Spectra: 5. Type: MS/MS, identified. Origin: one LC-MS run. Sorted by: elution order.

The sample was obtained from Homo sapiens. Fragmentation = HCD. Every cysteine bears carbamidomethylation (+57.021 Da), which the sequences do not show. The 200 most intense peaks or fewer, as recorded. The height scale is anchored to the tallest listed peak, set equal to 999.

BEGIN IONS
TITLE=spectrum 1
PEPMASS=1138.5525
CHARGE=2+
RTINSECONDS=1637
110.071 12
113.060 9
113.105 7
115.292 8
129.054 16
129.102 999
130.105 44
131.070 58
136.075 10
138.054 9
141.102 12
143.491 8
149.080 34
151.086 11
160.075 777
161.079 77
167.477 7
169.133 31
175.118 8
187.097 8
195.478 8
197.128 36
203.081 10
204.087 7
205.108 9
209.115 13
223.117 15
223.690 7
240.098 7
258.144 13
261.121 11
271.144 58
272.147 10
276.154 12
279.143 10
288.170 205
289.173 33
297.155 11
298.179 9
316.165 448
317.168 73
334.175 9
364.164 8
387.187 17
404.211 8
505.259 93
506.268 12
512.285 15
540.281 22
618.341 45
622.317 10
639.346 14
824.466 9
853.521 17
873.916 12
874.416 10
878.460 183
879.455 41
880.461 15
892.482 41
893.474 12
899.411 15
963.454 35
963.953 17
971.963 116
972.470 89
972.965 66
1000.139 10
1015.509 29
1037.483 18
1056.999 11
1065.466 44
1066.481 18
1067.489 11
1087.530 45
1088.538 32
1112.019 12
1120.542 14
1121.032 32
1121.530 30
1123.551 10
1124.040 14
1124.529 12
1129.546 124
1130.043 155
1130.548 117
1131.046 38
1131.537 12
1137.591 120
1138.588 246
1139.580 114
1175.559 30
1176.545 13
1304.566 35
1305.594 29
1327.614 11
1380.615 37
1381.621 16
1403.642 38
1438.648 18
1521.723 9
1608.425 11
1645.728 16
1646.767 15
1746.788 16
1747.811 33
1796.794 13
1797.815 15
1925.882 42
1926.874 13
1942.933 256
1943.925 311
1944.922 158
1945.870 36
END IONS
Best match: (+42.01)-YKPVTNQVECHPYLTQEK, probability 0.99
Mods: acetylation on the N-terminus | Bond coverage: 12 of 17
Annotated peaks:
  129.102 y1-H2O
  316.165 b2-H2O
  1943.925 y16 iso1
  1942.933 y16
  878.460 y7
  1944.922 y16 iso2
  1130.043 precursor-H2O²⁺ iso1
  1129.546 precursor-H2O²⁺
  1130.548 precursor-H2O²⁺ iso2
  971.963 y16²⁺
  505.259 y4
  972.470 y16²⁺ iso1
  317.168 b2-H2O iso1
  972.965 y16²⁺ iso2
  618.341 y5
  130.105 y1-H2O iso1
  1925.882 y16-NH3
  1403.642 y11
  1131.046 precursor-H2O²⁺ iso3
  1380.615 b11-H2O
  963.454 y16-NH3²⁺
  1304.566 y10
  1175.559 y9
  1015.509 y8
  387.187 y3-NH3
  963.953 y16-NH3²⁺ iso1
  1645.728 y13
  1746.788 y14
  1381.621 b11-H2O iso1
  512.285 b4-H2O
  639.346 internal-PVTNQV
  1926.874 y16-NH3 iso1
  258.144 y2-H2O
  110.071 Imm-H
  873.916 y14²⁺
  276.154 y2
  1056.999 b17-NH3²⁺
  874.416 y14²⁺ iso1
  136.075 Imm-Y
  334.175 b2
  404.211 y3

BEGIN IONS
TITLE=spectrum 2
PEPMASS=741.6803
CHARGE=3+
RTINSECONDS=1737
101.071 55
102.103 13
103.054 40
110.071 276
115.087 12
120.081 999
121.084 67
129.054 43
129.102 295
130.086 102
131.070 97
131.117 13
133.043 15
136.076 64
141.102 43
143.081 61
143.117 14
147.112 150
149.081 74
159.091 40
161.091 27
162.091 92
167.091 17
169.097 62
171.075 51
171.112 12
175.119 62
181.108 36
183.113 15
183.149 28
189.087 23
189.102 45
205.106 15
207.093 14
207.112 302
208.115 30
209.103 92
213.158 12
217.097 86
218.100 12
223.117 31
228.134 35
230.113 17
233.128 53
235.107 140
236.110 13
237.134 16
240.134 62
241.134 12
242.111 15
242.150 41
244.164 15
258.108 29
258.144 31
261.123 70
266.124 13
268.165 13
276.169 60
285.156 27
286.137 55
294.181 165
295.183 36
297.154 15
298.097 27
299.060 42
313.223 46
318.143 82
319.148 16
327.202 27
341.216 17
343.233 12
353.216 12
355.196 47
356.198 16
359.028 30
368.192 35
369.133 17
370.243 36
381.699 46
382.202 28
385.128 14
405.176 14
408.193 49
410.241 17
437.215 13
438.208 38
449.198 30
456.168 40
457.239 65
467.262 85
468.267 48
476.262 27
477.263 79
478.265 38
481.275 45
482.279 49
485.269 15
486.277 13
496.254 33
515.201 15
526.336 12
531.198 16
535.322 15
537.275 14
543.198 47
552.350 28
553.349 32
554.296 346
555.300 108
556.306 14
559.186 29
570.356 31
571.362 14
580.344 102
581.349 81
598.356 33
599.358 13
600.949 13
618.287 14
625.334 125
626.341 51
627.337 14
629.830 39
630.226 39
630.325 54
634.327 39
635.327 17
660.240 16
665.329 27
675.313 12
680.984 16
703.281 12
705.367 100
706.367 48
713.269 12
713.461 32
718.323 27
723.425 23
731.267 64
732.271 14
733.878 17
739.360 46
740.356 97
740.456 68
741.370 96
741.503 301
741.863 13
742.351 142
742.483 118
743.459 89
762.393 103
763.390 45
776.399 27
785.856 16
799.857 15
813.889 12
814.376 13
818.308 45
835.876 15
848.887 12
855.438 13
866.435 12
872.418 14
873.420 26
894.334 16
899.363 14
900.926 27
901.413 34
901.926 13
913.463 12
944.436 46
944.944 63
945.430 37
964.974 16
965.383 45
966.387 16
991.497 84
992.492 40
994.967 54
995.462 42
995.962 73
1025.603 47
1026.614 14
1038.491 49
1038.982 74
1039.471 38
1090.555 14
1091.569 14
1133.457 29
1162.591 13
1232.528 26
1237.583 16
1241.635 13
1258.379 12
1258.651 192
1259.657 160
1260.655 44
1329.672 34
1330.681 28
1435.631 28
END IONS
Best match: FSTSSSCHAPAVTQHAPYFK, probability 0.99
Mods: only the fixed ones | Bond coverage: 16 of 19
Annotated peaks:
  120.081 Imm-F
  554.296 y4
  207.112 a2
  129.102 y1-H2O
  110.071 Imm-H
  1258.651 y11
  294.181 y2
  1259.657 y11 iso1
  147.112 y1
  235.107 b2
  625.334 y5
  555.300 y4 iso1
  762.393 y6
  130.086 y1-NH3
  209.103 internal-HA
  217.097 b2-H2O
  991.497 y8
  318.143 b3-H2O
  995.962 y18²⁺ iso2
  261.123 internal-PY
  121.084 Imm-F iso1
  457.239 y3
  136.076 Imm-Y
  944.944 y17²⁺ iso1
  240.134 internal-APA
  169.097 internal-AP
  276.169 y2-H2O
  101.071 Imm-Q
  994.967 y18²⁺
  630.325 y11²⁺ iso1
  233.128 internal-PY-CO
  171.075 internal-ST-H2O
  626.341 y5 iso1
  1038.491 y19²⁺
  408.193 internal-PYF
  381.699 y6²⁺
  944.436 y17²⁺
  965.383 b9
  763.390 y6 iso1
  1260.655 y11 iso2
  141.102 internal-AP-CO
  995.462 y18²⁺ iso1
  992.492 y8 iso1
  456.168 internal-SCHA
  629.830 y11²⁺
  634.327 internal-PAVTQH
  438.208 internal-TQHA
  295.183 y2 iso1
  181.108 internal-HA-CO
  496.254 y8²⁺
  208.115 a2 iso1
  1133.457 b11
  382.202 y6²⁺ iso1
  161.091 internal-ST-CO
  900.926 y16²⁺
  298.097 internal-CH
  873.420 y7-NH3
  1232.528 b12
  189.087 internal-ST
  230.113 internal-TQ
  369.133 internal-CHA
  635.327 internal-PAVTQH iso1
  733.878 y13²⁺
  894.334 b8
  966.387 b9 iso1
  319.148 b3-H2O iso1
  133.043 Imm-C(cam)
  799.857 b15²⁺
  143.117 internal-AV-CO
  556.306 y4 iso2
  405.176 b4-H2O
  1090.555 y9
  537.275 y4-NH3
  385.128 internal-SCH
  437.215 y7-NH3²⁺
  1241.635 y11-NH3
  266.124 internal-QH
  236.110 b2 iso1
  268.165 internal-PAV
  171.112 internal-AV
  813.889 y14²⁺
  241.134 internal-APA iso1
  218.100 b2-H2O iso1
  848.887 y15-NH3²⁺

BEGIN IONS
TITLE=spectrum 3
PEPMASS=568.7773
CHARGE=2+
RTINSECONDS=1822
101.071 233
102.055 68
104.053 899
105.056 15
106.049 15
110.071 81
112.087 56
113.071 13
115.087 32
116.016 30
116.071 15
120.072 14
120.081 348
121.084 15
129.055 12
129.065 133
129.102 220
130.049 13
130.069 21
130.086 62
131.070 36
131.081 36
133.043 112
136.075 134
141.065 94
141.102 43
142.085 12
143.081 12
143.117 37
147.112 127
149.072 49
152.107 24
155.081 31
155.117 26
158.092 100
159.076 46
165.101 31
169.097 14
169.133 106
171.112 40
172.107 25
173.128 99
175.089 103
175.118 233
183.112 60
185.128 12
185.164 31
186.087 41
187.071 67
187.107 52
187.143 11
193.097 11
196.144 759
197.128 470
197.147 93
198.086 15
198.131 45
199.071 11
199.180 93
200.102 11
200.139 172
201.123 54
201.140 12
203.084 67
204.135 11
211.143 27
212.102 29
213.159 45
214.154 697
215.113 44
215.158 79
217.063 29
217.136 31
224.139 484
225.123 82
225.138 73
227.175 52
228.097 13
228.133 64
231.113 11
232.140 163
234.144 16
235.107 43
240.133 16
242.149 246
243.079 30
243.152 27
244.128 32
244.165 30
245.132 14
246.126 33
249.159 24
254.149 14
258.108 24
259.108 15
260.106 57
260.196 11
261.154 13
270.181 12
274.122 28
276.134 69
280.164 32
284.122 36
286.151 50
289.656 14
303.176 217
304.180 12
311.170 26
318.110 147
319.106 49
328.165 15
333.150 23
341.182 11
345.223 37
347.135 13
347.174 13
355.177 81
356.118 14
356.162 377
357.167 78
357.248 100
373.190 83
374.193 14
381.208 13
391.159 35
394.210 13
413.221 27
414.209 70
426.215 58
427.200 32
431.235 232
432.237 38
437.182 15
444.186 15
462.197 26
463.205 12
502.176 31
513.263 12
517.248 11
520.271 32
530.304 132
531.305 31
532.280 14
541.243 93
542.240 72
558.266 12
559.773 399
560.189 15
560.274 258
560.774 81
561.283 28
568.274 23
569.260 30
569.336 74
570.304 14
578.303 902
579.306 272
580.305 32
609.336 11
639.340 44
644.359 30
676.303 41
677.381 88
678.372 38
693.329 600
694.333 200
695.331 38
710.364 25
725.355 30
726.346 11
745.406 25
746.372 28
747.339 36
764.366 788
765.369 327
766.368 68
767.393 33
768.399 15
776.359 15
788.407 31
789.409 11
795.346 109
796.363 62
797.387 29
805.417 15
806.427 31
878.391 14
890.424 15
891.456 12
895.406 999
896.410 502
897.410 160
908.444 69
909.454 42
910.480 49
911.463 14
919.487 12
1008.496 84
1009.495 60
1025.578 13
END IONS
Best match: QLMADFQAGR, probability 0.99
Mods: none | Bond coverage: 9 of 9
Annotated peaks:
  895.406 y8
  578.303 y5
  104.053 Imm-M
  764.366 y7
  214.154 a2
  693.329 y6
  896.410 y8 iso1
  224.139 b2-H2O
  559.773 precursor-H2O²⁺
  356.162 b3-NH3
  120.081 Imm-F
  765.369 y7 iso1
  579.306 y5 iso1
  560.274 precursor-H2O²⁺ iso1
  242.149 b2
  101.071 a1
  175.118 y1
  431.235 y4
  303.176 y3
  694.333 y6 iso1
  232.140 y2
  897.410 y8 iso2
  318.110 internal-MAD
  129.065 internal-AG
  175.089 internal-MA-CO
  158.092 y1-NH3
  541.243 b5-H2O
  1008.496 y9
  373.190 b3
  225.123 b2-NH3
  560.774 precursor-H2O²⁺ iso2
  355.177 b3-H2O
  215.158 a2 iso1
  357.167 b3-NH3 iso1
  414.209 y4-NH3
  276.134 internal-FQ
  766.368 y7 iso2
  187.071 internal-AD
  203.084 internal-MA
  1009.495 y9 iso1
  426.215 b4-H2O
  112.087 Imm-R-NH3
  286.151 y3-NH3
  159.076 internal-AD-CO
  215.113 y2-NH3
  676.303 y6-NH3
  695.331 y6 iso2
  432.237 y4 iso1
  747.339 y7-NH3
  391.159 internal-DFQ
  580.305 y5 iso2
  427.200 b4-NH3
  217.136 internal-LM-CO
  413.221 y4-H2O
  243.152 b2 iso1
  462.197 internal-ADFQ
  172.107 internal-QA-CO
  130.069 internal-AG iso1
  105.056 Imm-M iso1
  121.084 Imm-F iso1
  245.132 internal-LM
  374.193 b3 iso1
  289.656 y5²⁺
  463.205 internal-ADFQ iso1
  304.180 y3 iso1
  200.102 internal-QA

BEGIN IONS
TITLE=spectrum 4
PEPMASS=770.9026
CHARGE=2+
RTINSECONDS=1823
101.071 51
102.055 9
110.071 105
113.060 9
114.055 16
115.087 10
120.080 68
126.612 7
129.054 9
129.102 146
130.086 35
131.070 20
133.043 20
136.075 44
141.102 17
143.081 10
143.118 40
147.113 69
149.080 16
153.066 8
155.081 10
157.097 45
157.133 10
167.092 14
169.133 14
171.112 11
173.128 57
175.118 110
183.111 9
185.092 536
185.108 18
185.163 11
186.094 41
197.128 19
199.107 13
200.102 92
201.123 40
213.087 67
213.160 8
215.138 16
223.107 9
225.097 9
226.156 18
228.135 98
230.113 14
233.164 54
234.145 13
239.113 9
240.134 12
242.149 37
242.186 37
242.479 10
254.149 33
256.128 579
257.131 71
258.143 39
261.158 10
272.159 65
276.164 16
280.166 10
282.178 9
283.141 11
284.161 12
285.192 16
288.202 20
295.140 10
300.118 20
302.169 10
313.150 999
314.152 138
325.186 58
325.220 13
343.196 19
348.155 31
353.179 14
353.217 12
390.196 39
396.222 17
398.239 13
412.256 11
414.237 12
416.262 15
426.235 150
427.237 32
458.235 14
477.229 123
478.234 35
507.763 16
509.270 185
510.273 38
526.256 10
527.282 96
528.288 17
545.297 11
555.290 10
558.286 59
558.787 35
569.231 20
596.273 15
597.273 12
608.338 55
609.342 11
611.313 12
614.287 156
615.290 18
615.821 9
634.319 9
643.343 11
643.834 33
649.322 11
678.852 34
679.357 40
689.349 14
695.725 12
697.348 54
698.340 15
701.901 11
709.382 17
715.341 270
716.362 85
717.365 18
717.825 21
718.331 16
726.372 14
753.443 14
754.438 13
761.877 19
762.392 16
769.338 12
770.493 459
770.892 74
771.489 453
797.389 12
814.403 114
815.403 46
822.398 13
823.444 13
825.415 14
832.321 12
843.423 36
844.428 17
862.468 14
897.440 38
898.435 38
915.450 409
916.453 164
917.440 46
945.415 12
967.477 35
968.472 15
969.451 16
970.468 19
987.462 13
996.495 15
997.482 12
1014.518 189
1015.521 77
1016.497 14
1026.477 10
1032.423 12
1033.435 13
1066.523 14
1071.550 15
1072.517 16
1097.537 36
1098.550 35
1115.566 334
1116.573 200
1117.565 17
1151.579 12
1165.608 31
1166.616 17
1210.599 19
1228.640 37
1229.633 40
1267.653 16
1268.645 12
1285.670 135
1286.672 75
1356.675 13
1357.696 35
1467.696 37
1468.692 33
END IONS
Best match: (+42.01)-AAAGLTVTVTHSNEK, probability 0.99
Mods: acetylation on the N-terminus | Bond coverage: 13 of 14
Annotated peaks:
  313.150 b4
  256.128 b3
  185.092 b2
  915.450 y8
  1115.566 y10
  715.341 y6
  1116.573 y10 iso1
  1014.518 y9
  509.270 b6-H2O
  916.453 y8 iso1
  614.287 y5
  426.235 b5
  129.102 y1-H2O
  314.152 b4 iso1
  1285.670 y12
  477.229 y4
  814.403 y7
  110.071 Imm-H
  228.135 a3
  527.282 b6
  200.102 internal-AAG
  1015.521 y9 iso1
  1286.672 y12 iso1
  257.131 b3 iso1
  147.113 y1
  272.159 internal-GLT
  558.286 y10²⁺
  173.128 internal-TV-CO
  608.338 b7-H2O
  815.403 y7 iso1
  157.097 a2
  186.094 b2 iso1
  143.118 internal-GL-CO
  1229.633 y11 iso1
  679.357 y13²⁺ iso1
  201.123 internal-TV
  390.196 y3
  258.143 y2-H2O
  897.440 y8-H2O
  510.273 b6-H2O iso1
  1228.640 y11
  242.149 internal-AGL
  130.086 y1-NH3
  478.234 y4 iso1
  558.787 y10²⁺ iso1
  678.852 y13²⁺
  254.149 internal-GLT-H2O
  427.237 b5 iso1
  197.128 internal-LT-H2O
  343.196 internal-AGLT
  615.290 y5 iso1
  528.288 b6 iso1
  709.382 b8-H2O
  762.392 precursor-NH3²⁺
  1267.653 y12-H2O
  507.763 y9²⁺
  215.138 internal-LT
  114.055 b1
  596.273 y5-H2O
  398.239 a5
  284.161 internal-TVT-H2O
  597.273 y5-H2O iso1
  609.342 b7-H2O iso1
  643.343 y12²⁺
  171.112 internal-GL
  143.081 internal-AA
  115.087 internal-AA-CO
  295.140 b4-H2O
  302.169 internal-TVT
  225.097 internal-HS
  239.113 internal-TH
  183.111 internal-TV-H2O
  102.055 Imm-E

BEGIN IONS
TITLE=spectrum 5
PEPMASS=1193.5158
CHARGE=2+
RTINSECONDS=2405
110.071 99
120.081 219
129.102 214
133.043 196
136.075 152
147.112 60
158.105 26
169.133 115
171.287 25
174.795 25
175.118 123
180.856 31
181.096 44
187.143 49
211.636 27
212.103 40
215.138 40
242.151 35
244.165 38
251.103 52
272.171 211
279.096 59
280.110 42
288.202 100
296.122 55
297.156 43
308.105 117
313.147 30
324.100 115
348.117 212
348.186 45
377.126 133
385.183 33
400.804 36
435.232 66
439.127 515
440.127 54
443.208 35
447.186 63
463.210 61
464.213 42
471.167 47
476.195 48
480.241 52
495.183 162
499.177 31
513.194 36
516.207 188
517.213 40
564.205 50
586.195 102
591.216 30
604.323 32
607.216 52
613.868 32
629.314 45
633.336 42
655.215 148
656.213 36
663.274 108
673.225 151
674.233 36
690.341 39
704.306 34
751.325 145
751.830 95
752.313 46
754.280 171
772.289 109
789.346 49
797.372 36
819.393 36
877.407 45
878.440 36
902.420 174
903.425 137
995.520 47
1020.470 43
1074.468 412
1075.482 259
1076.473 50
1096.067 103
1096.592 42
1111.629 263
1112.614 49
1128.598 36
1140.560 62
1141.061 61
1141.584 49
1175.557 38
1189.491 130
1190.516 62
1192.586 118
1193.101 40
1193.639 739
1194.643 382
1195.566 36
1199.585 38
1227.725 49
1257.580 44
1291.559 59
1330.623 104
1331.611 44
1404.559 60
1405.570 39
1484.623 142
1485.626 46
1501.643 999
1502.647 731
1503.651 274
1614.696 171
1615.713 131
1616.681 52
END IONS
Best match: DYCFSVIPNTN(+0.98)GDICGHYPR, probability 0.99
Mods: deamidation on N11 | Bond coverage: 14 of 19
Annotated peaks:
  1501.643 y13
  1502.647 y13 iso1
  439.127 b3
  1074.468 y9
  1503.651 y13 iso2
  120.081 Imm-F
  272.171 y2
  133.043 Imm-C(cam)
  902.420 y7
  754.280 b6-H2O
  136.075 Imm-Y
  673.225 b5
  655.215 b5-H2O
  751.325 y13²⁺
  1484.623 y13-NH3
  903.425 y7 iso1
  1189.491 y10
  175.118 y1
  308.105 internal-CF
  324.100 internal-YC
  772.289 b6
  586.195 b4
  110.071 Imm-H
  751.830 y13²⁺ iso1
  435.232 y3
  279.096 b2
  440.127 b3 iso1
  251.103 a2
  789.346 y6
  471.167 internal-YCF
  1485.626 y13-NH3 iso1
  629.314 y5
  280.110 internal-CF-CO
  212.103 internal-PN
  674.233 b5 iso1
  656.213 b5-H2O iso1
  313.147 internal-PNT